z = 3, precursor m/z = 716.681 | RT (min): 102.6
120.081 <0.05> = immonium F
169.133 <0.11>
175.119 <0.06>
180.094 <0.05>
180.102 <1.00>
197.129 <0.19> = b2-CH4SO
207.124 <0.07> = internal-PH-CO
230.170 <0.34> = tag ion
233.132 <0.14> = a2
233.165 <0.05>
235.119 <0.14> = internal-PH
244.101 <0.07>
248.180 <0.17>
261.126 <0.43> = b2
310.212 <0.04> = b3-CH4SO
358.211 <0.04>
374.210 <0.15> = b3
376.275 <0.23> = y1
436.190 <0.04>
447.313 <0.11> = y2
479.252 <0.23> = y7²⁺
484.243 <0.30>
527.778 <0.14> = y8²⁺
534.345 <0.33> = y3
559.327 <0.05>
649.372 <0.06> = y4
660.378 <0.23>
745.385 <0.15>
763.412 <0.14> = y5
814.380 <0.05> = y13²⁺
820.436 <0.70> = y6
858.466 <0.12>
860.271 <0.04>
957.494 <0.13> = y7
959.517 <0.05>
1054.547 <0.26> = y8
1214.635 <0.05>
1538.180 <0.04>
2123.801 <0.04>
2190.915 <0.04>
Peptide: IM[Oxidation]LFTNEDNPHGNDSAK[TMT6plex] (almost certain, 99%)
Modified residues: oxidation on M2 and a TMT 6/10/11-plex tag on K17; Elemental formula: C88[13C]4H143N24[15N]O32S; Share of listed intensity explained: 59%; Cleavages seen: 11 of 16

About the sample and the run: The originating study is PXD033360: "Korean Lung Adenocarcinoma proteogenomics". Species sampled: Homo sapiens. Conditions of this sample: material: lung tissue; clinical group: never-smoker lung adenocarcinoma without EGFR or ALK alteration; extract: tryptic peptides, high-pH reversed-phase fraction, global proteome; fraction: 6. Digested with trypsin. Setup: Q Exactive, HCD.